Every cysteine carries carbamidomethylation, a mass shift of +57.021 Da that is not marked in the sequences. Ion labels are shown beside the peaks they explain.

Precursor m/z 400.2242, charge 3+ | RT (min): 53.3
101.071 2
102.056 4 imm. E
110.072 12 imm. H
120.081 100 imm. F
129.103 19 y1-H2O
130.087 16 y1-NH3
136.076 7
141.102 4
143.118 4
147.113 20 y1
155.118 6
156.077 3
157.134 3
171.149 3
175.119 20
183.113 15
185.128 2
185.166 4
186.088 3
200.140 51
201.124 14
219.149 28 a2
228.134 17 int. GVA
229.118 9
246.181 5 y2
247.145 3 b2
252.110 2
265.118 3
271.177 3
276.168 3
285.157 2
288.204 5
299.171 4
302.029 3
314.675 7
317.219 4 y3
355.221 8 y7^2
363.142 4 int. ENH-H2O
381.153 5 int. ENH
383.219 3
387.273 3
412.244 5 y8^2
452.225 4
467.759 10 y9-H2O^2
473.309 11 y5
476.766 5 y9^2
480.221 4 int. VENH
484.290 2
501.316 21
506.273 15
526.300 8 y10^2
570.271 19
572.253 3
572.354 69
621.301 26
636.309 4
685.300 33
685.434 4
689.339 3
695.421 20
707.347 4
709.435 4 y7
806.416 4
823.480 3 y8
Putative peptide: FVENHVGVAVK
Posterior probability: 99%
Competing matches: none
Monoisotopic mass: 1197.6506 Da
Share of listed intensity explained: 41%
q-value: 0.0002
Protein match: Adenylosuccinate synthetase isozyme 1 (ADSS1, Q8N142)
Organism: Homo sapiens
Neutral mass: 1197.651 Da
Stretches of unproven order: H5-V6, G7-V8

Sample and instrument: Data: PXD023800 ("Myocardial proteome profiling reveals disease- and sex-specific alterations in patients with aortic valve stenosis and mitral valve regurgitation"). The biological source of the sample is Homo sapiens. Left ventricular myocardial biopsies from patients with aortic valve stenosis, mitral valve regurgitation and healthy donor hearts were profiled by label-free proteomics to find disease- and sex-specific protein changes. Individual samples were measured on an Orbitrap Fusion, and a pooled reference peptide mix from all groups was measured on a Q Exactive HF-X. The sample: run type: pooled QC; method: Q Exactive HF-X, label-free data-dependent acquisition, unfractionated. Cleavage enzyme: trypsin. The fragmentation method was HCD.